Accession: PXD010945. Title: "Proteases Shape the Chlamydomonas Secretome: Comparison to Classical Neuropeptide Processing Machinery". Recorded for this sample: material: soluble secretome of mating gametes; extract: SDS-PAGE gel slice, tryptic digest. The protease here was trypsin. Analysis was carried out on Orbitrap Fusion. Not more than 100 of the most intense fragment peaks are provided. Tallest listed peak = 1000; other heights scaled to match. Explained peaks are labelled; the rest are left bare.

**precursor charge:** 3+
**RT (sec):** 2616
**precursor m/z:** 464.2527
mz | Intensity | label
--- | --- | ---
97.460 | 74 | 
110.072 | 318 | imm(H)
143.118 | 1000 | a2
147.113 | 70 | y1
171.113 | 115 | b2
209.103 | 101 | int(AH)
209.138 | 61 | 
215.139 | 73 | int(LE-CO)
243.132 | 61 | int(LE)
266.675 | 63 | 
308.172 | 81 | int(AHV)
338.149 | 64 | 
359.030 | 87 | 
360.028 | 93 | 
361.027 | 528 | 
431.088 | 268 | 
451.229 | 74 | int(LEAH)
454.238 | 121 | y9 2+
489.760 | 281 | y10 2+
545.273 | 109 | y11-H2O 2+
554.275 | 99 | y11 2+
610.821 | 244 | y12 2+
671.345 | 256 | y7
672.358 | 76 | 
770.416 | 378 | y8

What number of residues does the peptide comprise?
The peptide has 14 residues.

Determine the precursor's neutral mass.
First m/z − 1.00728, then × 3: 1389.736 Da.

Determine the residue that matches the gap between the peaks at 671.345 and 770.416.
Taking the difference yields 99.071, in agreement with valine (V), residue mass 99.068.

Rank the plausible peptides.
GLLEAHVAHTGSAK 99%